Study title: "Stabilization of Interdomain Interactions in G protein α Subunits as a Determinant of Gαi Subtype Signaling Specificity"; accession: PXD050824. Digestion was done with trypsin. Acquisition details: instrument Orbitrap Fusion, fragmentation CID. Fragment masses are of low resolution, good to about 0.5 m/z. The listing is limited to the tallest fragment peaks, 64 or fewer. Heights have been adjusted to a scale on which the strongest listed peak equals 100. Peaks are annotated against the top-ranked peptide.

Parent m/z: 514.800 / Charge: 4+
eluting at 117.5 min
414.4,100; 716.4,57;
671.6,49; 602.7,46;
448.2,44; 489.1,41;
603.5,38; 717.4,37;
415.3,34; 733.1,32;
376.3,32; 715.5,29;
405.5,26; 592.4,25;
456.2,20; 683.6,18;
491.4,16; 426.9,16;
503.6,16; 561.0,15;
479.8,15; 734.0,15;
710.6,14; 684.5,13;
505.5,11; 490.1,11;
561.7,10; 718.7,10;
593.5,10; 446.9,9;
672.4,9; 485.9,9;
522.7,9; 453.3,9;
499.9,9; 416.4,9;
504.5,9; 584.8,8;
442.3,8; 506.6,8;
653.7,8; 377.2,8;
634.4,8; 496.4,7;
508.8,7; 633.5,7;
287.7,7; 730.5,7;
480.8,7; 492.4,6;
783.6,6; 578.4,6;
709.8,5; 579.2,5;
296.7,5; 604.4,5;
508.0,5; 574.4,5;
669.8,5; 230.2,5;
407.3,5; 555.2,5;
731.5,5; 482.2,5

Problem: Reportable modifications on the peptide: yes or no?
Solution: Yes, this peptide has a TMT 6/10/11-plex tag on the N-terminus and a TMT 6/10/11-plex tag on K13.

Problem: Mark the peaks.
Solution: y1 +K(tmt) = 376.3, y2 +D = 491.4, y3 +T = 592.4, y8^2 = 602.7, y9^2 +H = 671.6, y9^3 = 448.2, b4 = 715.5, b5^2 +H = 426.9, b7^2 +FR = 578.4, b9^2 +PL = 683.6, b10^2 +V = 733.1, b10^3 = 489.1, b11^2 +T = 783.6, y1 iso1 = 377.2, y2 iso1 = 492.4, y3 iso1 = 593.5

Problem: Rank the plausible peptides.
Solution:
1. (tmt)-EGWLHFRPLVTDK(tmt) - near certain, 99%

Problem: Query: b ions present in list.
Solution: b4, b5, b7, b9, b10 and b11.

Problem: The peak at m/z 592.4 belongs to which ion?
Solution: m/z 592.4: y3, the last 3 residues (TDK), charge 1+.

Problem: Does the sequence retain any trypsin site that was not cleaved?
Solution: No, none.

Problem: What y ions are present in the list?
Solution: y1, y2, y3, y8 and y9.